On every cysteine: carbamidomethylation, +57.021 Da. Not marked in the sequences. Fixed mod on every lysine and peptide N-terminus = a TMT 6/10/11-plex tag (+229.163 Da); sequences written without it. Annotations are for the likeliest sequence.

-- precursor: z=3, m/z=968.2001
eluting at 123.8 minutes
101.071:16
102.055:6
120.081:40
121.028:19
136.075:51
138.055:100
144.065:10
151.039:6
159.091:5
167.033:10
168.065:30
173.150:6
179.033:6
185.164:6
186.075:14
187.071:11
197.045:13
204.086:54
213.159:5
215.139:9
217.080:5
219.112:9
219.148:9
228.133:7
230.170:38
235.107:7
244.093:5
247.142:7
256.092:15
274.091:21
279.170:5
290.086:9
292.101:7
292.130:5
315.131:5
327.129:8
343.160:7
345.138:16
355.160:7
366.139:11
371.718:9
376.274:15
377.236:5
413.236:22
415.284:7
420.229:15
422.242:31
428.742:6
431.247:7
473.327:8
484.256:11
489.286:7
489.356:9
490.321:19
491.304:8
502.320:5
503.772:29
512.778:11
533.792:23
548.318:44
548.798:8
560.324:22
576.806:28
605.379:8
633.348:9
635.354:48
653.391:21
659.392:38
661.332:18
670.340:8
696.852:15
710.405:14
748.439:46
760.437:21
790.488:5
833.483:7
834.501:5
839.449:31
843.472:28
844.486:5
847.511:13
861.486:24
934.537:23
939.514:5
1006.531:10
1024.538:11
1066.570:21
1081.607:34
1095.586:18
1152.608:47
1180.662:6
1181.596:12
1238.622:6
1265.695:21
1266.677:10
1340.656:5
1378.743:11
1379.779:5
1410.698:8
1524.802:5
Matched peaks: {"Imm-Y": 136.075, "y4": 635.354, "b10": 1152.608, "y5": 748.439, "y3": 548.318, "Imm-F": 120.081, "tag ion": 230.170, "b5": 659.392, "y8": 1081.607, "b7-18": 843.472, "b7": 861.486, "y7": 934.537, "b4": 560.324, "b11": 1265.695, "b6": 760.437, "b9": 1095.586, "internal TDQ": 345.138, "Imm-Q": 101.071, "y6": 847.511, "b8": 1024.538, "b8-18": 1006.531, "y2": 491.304, "internal TDQ-18": 327.129, "b3": 489.286, "internal DQV": 343.160, "y9": 1180.662, "y12": 1524.802, "internal YAG": 292.130, "internal SGK": 502.320}
Ranking:
1. STAAVTTYAGIITDQVFSVLSGKD 0.99
Chemical formula: C124[13C]8H214N28[15N]2O42
Calculated mass: 2901.5741 Da
Precursor mass error: +1.5 ppm
Explained intensity: 42%
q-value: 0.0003
Protein match: Apolipoprotein C-II (APOC2, P19034)
Protein's organism: Bos taurus
Order taken from the database: S1-A3, T13-Q15, K23-D24

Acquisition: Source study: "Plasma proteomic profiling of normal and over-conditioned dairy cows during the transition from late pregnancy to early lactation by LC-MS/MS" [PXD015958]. organism=Bos taurus. Sample details: strain: Holstein; material: blood plasma. Proteins were subjected to digestion with trypsin. Instrument used: Q Exactive Plus.